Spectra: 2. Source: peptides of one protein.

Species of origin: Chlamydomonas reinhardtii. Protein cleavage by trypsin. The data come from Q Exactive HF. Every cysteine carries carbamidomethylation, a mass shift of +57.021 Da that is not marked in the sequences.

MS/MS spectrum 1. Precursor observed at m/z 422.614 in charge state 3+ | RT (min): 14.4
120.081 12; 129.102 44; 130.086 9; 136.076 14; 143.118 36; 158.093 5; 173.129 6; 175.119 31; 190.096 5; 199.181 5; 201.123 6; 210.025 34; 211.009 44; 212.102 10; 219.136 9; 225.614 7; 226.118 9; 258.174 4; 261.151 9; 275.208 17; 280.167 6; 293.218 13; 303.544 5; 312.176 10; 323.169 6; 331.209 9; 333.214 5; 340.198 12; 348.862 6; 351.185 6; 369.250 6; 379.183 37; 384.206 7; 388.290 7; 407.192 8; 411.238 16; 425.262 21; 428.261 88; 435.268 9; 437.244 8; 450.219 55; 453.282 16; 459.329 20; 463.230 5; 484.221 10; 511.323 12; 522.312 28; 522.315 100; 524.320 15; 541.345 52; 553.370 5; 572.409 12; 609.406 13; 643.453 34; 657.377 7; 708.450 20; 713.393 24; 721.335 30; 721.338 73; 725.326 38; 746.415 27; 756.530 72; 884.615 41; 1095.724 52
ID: AVPNKLAIAIKK (confidence 99%)
Labelled peaks:
120.081 12 ?; 129.102 44 y1-H2O; 130.086 9 y1-NH3; 136.076 14 ?; 143.118 36 a2; 158.093 5 ?; 173.129 6 ?; 175.119 31 ?; 190.096 5 ?; 199.181 5 ?; 201.123 6 ?; 210.025 34 ?; 211.009 44 ?; 212.102 10 ?; 219.136 9 ?; 225.614 7 ?; 226.118 9 ?; 258.174 4 ?; 261.151 9 ?; 275.208 17 y2; 280.167 6 ?; 293.218 13 ?; 303.544 5 ?; 312.176 10 ?; 323.169 6 ?; 331.209 9 ?; 333.214 5 ?; 340.198 12 internal-PNK; 348.862 6 ?; 351.185 6 ?; 369.250 6 internal-LAIA; 379.183 37 ?; 384.206 7 ?; 388.290 7 y3; 407.192 8 ?; 411.238 16 ?; 425.262 21 ?; 428.261 88 ?; 435.268 9 ?; 437.244 8 ?; 450.219 55 ?; 453.282 16 internal-PNKL; 459.329 20 y4; 463.230 5 ?; 484.221 10 ?; 511.323 12 ?; 522.312 28 ?; 522.315 100 ?; 524.320 15 internal-PNKLA; 541.345 52 ?; 553.370 5 ?; 572.409 12 y5; 609.406 13 ?; 643.453 34 y6; 657.377 7 ?; 708.450 20 ?; 713.393 24 ?; 721.335 30 ?; 721.338 73 ?; 725.326 38 ?; 746.415 27 ?; 756.530 72 y7; 884.615 41 y8; 1095.724 52 y10

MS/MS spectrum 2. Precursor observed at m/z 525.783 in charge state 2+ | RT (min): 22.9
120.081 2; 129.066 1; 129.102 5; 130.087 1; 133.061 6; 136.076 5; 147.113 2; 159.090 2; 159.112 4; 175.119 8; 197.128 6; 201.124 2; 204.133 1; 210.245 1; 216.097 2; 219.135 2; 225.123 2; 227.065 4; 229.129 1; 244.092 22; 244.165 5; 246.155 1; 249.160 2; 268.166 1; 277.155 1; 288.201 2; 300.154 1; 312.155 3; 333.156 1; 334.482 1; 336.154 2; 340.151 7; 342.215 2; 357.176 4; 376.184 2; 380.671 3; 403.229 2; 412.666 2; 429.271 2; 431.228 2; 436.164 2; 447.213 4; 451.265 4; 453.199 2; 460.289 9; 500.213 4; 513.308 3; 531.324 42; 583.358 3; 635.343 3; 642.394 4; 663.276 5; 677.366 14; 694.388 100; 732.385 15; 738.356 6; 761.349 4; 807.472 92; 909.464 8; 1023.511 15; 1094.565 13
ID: DQLYATIAR (confidence 99%)
Labelled peaks:
120.081 2 ?; 129.066 1 ?; 129.102 5 ?; 130.087 1 ?; 133.061 6 ?; 136.076 5 immonium Y; 147.113 2 ?; 159.090 2 ?; 159.112 4 ?; 175.119 8 y1; 197.128 6 ?; 201.124 2 ?; 204.133 1 ?; 210.245 1 ?; 216.097 2 a2; 219.135 2 ?; 225.123 2 ?; 227.065 4 b2-NH3; 229.129 1 y2-NH3; 244.092 22 b2; 244.165 5 ?; 246.155 1 y2; 249.160 2 internal-LY-CO; 268.166 1 ?; 277.155 1 internal-LY; 288.201 2 ?; 300.154 1 ?; 312.155 3 ?; 333.156 1 ?; 334.482 1 ?; 336.154 2 internal-YAT; 340.151 7 b3-NH3; 342.215 2 y3-NH3; 357.176 4 b3; 376.184 2 ?; 380.671 3 ?; 403.229 2 ?; 412.666 2 ?; 429.271 2 ?; 431.228 2 ?; 436.164 2 ?; 447.213 4 ?; 451.265 4 ?; 453.199 2 ?; 460.289 9 y4; 500.213 4 ?; 513.308 3 ?; 531.324 42 y5; 583.358 3 ?; 635.343 3 ?; 642.394 4 ?; 663.276 5 ?; 677.366 14 y6-NH3; 694.388 100 y6; 732.385 15 ?; 738.356 6 ?; 761.349 4 ?; 807.472 92 y7; 909.464 8 ?; 1023.511 15 ?; 1094.565 13 ?

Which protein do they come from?
Uncharacterized protein (CHLRE_06g272850v5, A8HVP7).

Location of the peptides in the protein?
DQLYATIAR (183-191), AVPNKLAIAIKK (206-217).

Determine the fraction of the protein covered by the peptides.
21 of 235 residues, which is 9%.